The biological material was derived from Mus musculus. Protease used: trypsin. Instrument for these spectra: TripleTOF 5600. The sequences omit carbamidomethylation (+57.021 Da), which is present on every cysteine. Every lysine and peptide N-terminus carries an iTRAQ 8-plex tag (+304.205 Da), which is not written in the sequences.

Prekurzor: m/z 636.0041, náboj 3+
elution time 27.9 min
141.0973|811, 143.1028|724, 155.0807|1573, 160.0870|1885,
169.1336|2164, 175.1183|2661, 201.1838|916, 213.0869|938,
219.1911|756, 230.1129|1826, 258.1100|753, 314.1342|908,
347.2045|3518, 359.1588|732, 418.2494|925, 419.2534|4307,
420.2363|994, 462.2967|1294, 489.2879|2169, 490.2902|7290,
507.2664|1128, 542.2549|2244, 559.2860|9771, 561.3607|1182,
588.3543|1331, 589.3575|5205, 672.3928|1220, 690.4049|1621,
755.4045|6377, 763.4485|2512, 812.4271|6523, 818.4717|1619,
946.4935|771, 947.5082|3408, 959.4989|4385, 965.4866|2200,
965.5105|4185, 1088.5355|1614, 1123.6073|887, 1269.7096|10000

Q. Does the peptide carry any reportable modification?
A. No, there is none to report.

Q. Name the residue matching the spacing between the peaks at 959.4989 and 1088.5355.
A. The step is 129.0366; glutamate (E) has residue mass 129.0426 and matches it.

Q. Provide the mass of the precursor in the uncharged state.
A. M = (m/z − 1.00728) × 3 = 1904.990 Da.

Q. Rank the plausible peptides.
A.
- NAVTQEFGPVPDTAR (prob. 99%)

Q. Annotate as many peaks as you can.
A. {"155.0807": "internal-GP", "175.1183": "y1", "213.0869": "internal-PD", "230.1129": "internal-TQ", "258.1100": "internal-QE", "314.1342": "internal-PDT", "347.2045": "y3", "419.2534": "b1", "462.2967": "a2", "490.2902": "b2", "542.2549": "y5-NH3", "559.2860": "y5", "561.3607": "a3", "589.3575": "b3", "672.3928": "b4-H2O", "690.4049": "b4", "755.4045": "y7", "812.4271": "y8", "818.4717": "b5", "947.5082": "b6", "959.4989": "y9", "1088.5355": "y10"}

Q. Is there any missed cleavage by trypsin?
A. None were missed.

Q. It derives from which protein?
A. Aconitate hydratase, mitochondrial (Aco2, Q99KI0), residues 634 to 648.

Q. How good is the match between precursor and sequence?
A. Since the calculated m/z is 636.0039, the error works out to +0.3 ppm.

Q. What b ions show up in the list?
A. b1, b2, b3, b4, b5 and b6.